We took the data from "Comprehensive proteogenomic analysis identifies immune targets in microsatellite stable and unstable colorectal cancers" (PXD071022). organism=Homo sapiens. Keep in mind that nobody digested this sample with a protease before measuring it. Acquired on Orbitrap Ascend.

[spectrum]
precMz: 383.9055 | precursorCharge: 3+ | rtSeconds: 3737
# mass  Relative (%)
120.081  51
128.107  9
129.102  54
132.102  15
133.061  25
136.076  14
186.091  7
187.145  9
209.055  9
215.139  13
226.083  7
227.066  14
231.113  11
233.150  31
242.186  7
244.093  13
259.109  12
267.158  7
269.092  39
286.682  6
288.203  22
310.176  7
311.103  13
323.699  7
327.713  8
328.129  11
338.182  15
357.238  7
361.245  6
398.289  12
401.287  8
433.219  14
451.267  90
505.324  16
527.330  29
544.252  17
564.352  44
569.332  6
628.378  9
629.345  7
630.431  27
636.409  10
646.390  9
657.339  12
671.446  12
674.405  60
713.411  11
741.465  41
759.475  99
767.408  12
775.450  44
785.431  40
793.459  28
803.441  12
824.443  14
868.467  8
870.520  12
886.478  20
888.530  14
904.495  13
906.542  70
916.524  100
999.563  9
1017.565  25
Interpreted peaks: y2 +RY = 338.182, y3 +L = 451.267, y4 +L = 564.352, b2++ +KK = 129.102, b5-NH3 = 569.332, imm Y = 136.076
Sequences that fit:
1. KKLSELLRY (almost certain)
Mods: none
Precursor mass error: +2.5 ppm
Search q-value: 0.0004
Protein: Heat shock protein HSP 90-alpha (HSP90AA1, P07900)
Observed mass: 1148.695 Da